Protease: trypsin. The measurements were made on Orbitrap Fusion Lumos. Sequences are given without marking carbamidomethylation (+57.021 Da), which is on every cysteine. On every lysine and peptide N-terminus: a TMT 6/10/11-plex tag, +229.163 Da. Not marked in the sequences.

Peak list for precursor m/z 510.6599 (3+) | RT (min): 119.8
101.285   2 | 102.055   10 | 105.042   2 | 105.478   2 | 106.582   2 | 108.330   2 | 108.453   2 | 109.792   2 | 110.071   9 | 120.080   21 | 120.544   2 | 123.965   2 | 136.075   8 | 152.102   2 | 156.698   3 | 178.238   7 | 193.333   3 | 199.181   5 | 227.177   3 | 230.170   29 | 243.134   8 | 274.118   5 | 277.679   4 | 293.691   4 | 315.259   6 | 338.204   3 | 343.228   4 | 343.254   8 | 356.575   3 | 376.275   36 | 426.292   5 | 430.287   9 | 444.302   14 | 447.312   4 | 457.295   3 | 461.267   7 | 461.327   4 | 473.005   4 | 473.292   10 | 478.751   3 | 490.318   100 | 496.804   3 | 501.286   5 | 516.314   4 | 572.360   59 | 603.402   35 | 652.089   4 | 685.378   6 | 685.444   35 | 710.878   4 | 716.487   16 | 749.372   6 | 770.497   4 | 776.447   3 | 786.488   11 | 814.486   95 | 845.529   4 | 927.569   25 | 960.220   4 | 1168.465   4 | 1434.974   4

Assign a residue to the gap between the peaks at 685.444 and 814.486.
Gap 129.042: glutamate (E), residue mass 129.043.

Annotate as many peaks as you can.
imm. E 102.055
int. LI-CO 199.181
int. LI 227.177
tag ion 230.170
int. LE 243.134
y3-NH3++ 293.691
a1 315.259
b1 343.254
y1 376.275
b2-H2O 426.292
b2 444.302
y2-NH3 473.292
y2 490.318
b3 572.360
y3 603.402
b4 685.444
y4 716.487
a5 786.488
b5 814.486
y5 845.529
b6 927.569

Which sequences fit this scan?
{"LTQLELINK": "99%"}

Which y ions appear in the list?
y1, y2, y3, y4 and y5.

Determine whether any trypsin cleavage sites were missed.
No missed cleavages.

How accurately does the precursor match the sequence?
The calculated m/z equals 510.6604; accordingly, the error equals -1.0 ppm.

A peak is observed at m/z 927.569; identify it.
m/z 927.569 is labelled b6, which refers to the first 6 residues (LTQLEL), charge 1+.